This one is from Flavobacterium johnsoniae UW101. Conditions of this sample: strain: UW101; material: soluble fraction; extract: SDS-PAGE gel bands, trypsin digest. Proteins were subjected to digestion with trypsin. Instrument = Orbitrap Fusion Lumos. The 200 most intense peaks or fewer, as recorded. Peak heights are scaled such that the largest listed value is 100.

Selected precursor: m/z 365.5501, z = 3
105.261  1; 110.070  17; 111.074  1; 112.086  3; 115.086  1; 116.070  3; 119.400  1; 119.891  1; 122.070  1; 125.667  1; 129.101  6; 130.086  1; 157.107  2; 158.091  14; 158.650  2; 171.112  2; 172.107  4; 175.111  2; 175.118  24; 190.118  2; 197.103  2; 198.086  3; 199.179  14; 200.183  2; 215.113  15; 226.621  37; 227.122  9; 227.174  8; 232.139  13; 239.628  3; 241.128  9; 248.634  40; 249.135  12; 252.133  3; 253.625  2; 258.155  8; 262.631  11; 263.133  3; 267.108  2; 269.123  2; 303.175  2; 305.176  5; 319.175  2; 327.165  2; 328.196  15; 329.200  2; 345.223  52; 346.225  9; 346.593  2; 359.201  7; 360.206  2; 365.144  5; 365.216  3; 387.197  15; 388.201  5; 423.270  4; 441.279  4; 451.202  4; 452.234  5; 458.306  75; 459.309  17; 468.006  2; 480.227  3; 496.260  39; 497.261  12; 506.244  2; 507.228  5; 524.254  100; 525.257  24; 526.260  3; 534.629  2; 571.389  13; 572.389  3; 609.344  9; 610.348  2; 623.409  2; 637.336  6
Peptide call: TREHILLGR
Confidence in the match: 99%
Other candidates: none
Matched intensity: 76%
Backbone bonds with an ion: 7 of 8
From protein: Elongation factor Tu (tuf, A5FIJ9)
Termini: one end was not made by the enzyme
Residues the ladder does not order: T1-R2
Matched peaks: {"110.070": "immonium H", "111.074": "immonium H M+1", "112.086": "immonium R-NH3", "157.107": "y(1)-H2O", "158.091": "y(1)-NH3", "171.112": "int(LG)", "175.118": "y(1)", "199.179": "int(IL-CO)", "200.183": "int(IL-CO) M+1", "215.113": "y(2)-NH3", "227.174": "int(IL)", "232.139": "y(2)", "241.128": "b(2)-NH3", "253.625": "b(4)-H2O^2", "258.155": "b(2)", "262.631": "b(4)^2", "263.133": "b(4)^2 M+1", "267.108": "int(EH)", "319.175": "b(5)^2", "328.196": "y(3)-NH3", "329.200": "y(3)-NH3 M+1", "345.223": "y(3)", "346.225": "y(3) M+1", "359.201": "a(3)", "360.206": "a(3) M+1", "387.197": "b(3)", "388.201": "b(3) M+1", "441.279": "y(4)-NH3", "458.306": "y(4)", "459.309": "y(4) M+1", "496.260": "a(4)", "497.261": "a(4) M+1", "506.244": "b(4)-H2O", "507.228": "b(4)-NH3", "524.254": "b(4)", "525.257": "b(4) M+1", "526.260": "b(4) M+2", "571.389": "y(5)", "572.389": "y(5) M+1", "609.344": "a(5)", "610.348": "a(5) M+1", "637.336": "b(5)"}